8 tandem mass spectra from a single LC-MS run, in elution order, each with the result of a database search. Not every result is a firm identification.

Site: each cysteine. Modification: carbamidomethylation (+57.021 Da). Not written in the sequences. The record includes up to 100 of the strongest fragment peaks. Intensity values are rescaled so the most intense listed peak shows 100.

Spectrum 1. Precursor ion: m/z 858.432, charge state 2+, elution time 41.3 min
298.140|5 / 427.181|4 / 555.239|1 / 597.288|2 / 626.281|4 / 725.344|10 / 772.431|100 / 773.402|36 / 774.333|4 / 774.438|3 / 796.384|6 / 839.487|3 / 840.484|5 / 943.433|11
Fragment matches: none
Rank 1: LTEAAGAGVSSMSVFMR picked at isotope +2 [35%]
Precursor neutral mass: 1714.849 Da (M+2 peak)

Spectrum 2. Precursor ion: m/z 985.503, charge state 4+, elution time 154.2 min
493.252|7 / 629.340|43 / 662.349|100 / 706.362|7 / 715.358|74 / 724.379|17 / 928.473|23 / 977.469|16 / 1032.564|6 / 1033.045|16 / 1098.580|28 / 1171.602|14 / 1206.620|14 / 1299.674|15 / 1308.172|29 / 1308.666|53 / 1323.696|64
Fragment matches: 724.379 y7, 928.473 y9 +GF, 493.252 y10++ +G, 1098.580 y11 +I, 1323.696 y14 +PGA, 662.349 y14++, 1032.564 y22++, 715.358 b21+++, 1171.602 b23++ +VV, 1308.172 b26++ +SVS, 977.469 b19-H2O++, 1206.620 b24-NH3++, 1308.666 b26++ 13C
Rank 1: NAIDVGSRPYGQSAWSGKPTAVVSVSPGAIGGFGANHAVR picked at isotope +1 [50%]; N[Deamidated]AIDVGSRPYGQSAWSGKPTAVVSVSPGAIGGFGANHAVR [5%]
Precursor neutral mass: 3937.983 Da (M+1 peak)

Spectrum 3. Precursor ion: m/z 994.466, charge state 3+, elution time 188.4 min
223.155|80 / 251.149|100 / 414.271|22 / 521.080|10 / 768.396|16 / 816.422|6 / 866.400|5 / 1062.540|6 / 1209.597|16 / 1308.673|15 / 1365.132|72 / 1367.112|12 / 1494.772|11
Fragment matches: 414.271 y4, 866.400 y7 +YCE, 1365.132 y24++, 251.149 b2 +HL, 223.155 a2
Rank 1: HLPFVTIDGEDARDFDDAVYCEPLGK picked at isotope +2 [60%]
Precursor neutral mass: 2980.376 Da (M+2 peak)

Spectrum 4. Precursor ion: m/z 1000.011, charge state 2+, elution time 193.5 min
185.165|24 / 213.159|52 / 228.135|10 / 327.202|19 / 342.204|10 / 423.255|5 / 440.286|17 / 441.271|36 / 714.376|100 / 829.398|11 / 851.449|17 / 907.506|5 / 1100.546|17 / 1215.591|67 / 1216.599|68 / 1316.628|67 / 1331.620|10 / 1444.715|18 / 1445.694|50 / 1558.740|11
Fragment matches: 714.376 y6, 829.398 y7 +D, 1100.546 y10 +GTL, 1215.591 y11 +N[Deamidated], 1316.628 y12 +T, 1445.694 y13 +E, 1558.740 y14 +L, 213.159 b2 +LV, 441.271 b4 +ID, 423.255 b4-H2O, 185.165 a2, 342.204 internal-IDL, 1216.599 y11 13C
Rank 1: LVIDLETN[Deamidated]GTLDPEEAIR [90%]
Modified residues: deamidation on N8
Elemental formula: C86H143N21O33
Backbone bonds with an ion: 8 of 17
Protein match: DNA-directed RNA polymerase subunit alpha (rpoA, Q88QL1)
Taxon: Pseudomonas putida
Precursor neutral mass: 1998.007 Da
Stretches of unproven order: L1-V2, I3-D4, G9-L11, P13-R18

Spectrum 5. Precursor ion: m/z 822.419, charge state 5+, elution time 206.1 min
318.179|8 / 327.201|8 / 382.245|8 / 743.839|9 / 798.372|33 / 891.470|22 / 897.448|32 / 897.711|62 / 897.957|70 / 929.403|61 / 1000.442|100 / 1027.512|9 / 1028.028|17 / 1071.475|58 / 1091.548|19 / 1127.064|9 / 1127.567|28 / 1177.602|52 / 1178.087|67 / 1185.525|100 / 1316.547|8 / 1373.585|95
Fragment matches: 891.470 y8, 1027.512 y18++, 1091.548 y19++ +Q, 1127.064 y20++ +A, 1177.602 y21++ +T, 318.179 b3 +GFL, 1127.567 y20++ 13C
Rank 1: GFLSDPYGSEKPLFTITAQNADQYKDKLSPGQLAMFK picked at isotope +2 [60%]
Precursor neutral mass: 4107.059 Da (M+2 peak)

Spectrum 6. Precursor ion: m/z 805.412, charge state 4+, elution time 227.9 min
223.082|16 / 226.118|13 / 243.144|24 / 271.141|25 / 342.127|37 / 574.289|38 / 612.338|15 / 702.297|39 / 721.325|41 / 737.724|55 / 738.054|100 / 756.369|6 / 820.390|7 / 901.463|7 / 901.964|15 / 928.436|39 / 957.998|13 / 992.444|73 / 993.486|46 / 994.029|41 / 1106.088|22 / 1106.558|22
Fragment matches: 574.289 y5, 721.325 y6 +M[Oxidation], 820.390 y7 +V, 992.444 y9 +GD, 271.141 b4, 612.338 b7 +VLE, 243.144 a4, 342.127 internal-PED
Rank 1: GGGVVLEPIMKVEVVTPEDYLGDVM[Oxidation]GDLNR picked at isotope +1 [60%]
Precursor neutral mass: 3217.619 Da (M+1 peak)

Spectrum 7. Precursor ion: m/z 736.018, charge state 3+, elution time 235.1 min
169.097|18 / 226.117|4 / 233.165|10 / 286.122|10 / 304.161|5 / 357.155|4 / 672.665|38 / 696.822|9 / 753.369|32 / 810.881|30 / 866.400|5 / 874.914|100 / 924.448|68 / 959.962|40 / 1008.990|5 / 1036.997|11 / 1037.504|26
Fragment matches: 304.161 y2 +ER, 696.822 y11++, 753.369 y12++ +L, 810.881 y13++ +D, 874.914 y14++ +Q, 924.448 y15++ +V, 959.962 y16++ +A, 672.665 y17+++ +P, 1036.997 y18++ +G, 286.122 b3 +MGP, 357.155 b4 +A, 866.400 y14-NH3++, 169.097 internal-PA, 226.117 internal-GPA, 1037.504 y18++ 13C
Rank 1: MGPAVQDLWMMLAGNREER picked at isotope +2 [90%]
Modified residues: none
Elemental formula: C93H150N28O28S3
Backbone bonds with an ion: 9 of 18
Protein match: Stress response kinase A (srkA, Q88QX5)
Taxon: Pseudomonas putida
Precursor neutral mass: 2205.032 Da (M+2 peak)
Stretches of unproven order: W9-E17, E18-R19

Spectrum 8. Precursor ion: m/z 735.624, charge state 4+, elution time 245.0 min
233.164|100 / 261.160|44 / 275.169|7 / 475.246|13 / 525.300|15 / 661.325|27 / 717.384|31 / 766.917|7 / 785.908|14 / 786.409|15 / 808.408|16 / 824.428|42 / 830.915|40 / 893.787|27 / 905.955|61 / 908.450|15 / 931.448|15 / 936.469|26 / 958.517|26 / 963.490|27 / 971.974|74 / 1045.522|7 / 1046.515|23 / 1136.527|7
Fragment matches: 475.246 y5, 661.325 y6 +W, 1136.527 y10, 830.915 y16++
Rank 1: VLYDFVNNEAIPGTGIVAEQFWAGAEK picked at isotope +1 [55%]
Precursor neutral mass: 2938.467 Da (M+1 peak)

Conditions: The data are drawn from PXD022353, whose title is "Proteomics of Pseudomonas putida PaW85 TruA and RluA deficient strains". Organism: Pseudomonas putida KT2440. Recorded for this sample: strain: PaW85 (KT2440 isogenic); material: whole cells; genotype: wild type; medium: M9 glucose + casamino acids; time: mid-log phase. Digestion of the proteins employed trypsin. Acquisition instrument: LTQ Orbitrap XL.